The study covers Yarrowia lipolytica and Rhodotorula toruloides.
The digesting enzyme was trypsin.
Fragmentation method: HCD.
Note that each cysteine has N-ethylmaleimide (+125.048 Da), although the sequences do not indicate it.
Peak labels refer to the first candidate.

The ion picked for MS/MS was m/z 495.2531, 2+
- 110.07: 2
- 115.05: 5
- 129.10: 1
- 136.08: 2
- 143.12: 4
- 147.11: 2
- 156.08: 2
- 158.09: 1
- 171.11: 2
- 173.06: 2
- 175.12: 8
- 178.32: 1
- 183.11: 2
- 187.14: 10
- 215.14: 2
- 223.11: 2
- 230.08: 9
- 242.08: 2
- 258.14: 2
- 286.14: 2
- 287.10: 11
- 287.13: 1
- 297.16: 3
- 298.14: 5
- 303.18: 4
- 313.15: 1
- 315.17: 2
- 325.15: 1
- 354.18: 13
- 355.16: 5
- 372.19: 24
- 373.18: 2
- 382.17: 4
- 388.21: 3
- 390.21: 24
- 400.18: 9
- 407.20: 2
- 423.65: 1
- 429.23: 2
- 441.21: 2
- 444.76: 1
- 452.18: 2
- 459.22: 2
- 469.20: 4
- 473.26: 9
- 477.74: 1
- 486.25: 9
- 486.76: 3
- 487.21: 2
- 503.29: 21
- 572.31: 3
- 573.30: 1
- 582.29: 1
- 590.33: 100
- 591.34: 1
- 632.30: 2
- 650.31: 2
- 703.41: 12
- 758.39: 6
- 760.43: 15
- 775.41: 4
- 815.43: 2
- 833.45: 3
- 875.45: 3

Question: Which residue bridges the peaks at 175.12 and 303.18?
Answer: The distance between the peaks is 128.06, which fits the residue mass of glutamine (Q), 128.06.

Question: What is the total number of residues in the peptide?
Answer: Length: 10 residues.

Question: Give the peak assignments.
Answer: 175.12 (y1), 303.18 (y2), 390.21 (y3), 503.29 (y4), 590.33 (y5), 703.41 (y6), 760.43 (y7), 875.45 (y8), 115.05 (b2), 230.08 (b3), 287.10 (b4), 400.18 (b5), 487.21 (b6), 158.09 (y1-17), 373.18 (y3-17), 572.31 (y5-18), 573.30 (y5-17), 429.23 (y8-18^2), 382.17 (b5-18), 469.20 (b6-18), 582.29 (b7-18), 372.19 (a5), 459.22 (a6), 143.12 (internal-GL-28), 171.11 (internal-GL), 173.06 (internal-GD), 258.14 (internal-GLS)

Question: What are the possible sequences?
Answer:
1. GGDGLSISQR [99%]

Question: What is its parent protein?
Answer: RHTO0S01e01288g1_1 (RHTO0S_01e01288g, A0A061AEG5, Rhodotorula toruloides), residues 441 to 450; the same sequence is also encoded elsewhere (other genes: 2).

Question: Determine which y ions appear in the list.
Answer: y1, y2, y3, y4, y5, y6, y7 and y8.

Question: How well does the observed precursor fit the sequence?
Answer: -2.1 ppm, based on a calculated m/z of 495.2542.

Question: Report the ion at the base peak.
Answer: m/z 590.33 = y5; the last 5 residues (SISQR), charge 1+.